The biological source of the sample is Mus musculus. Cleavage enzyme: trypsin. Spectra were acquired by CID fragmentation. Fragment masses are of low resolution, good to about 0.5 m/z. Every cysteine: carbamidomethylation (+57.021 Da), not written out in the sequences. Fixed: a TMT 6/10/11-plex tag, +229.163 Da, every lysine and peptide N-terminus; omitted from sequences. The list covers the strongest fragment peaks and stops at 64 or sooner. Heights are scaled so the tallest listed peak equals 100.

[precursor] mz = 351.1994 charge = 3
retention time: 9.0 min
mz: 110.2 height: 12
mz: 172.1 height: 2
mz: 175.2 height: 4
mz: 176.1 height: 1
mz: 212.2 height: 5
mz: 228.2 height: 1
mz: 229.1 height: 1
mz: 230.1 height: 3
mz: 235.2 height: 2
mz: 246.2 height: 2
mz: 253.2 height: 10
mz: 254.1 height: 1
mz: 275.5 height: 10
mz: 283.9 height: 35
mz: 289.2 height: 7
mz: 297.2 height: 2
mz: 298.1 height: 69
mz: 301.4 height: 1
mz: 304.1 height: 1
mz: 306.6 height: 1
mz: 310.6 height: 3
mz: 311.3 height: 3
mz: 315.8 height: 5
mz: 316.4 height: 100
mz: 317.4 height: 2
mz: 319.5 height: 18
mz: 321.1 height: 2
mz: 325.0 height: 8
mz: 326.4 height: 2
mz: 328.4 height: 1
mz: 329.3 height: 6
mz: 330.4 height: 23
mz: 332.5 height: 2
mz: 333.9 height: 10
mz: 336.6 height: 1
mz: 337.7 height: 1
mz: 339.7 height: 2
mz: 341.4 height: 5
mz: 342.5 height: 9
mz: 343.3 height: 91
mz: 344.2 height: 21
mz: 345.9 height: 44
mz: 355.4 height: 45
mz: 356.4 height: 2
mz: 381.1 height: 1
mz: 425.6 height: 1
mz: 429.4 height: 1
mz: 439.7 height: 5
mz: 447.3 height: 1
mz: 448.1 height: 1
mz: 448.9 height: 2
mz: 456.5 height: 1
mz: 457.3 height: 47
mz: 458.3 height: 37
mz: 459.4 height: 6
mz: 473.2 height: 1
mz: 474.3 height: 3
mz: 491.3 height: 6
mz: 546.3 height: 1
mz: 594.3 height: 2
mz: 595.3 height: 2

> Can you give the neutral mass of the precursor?
The expression (m/z − 1.00728) × 3 evaluates to 1050.576 Da.

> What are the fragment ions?
110.2	imm(H)
172.1	y3²⁺
175.2	y1
298.1	y5²⁺ or b3²⁺
329.3	b1
343.3	y3
355.4	b4²⁺
457.3	b2
595.3	y5

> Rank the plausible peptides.
1) VQHDPAR, probability 0.99

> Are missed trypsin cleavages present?
No site was missed.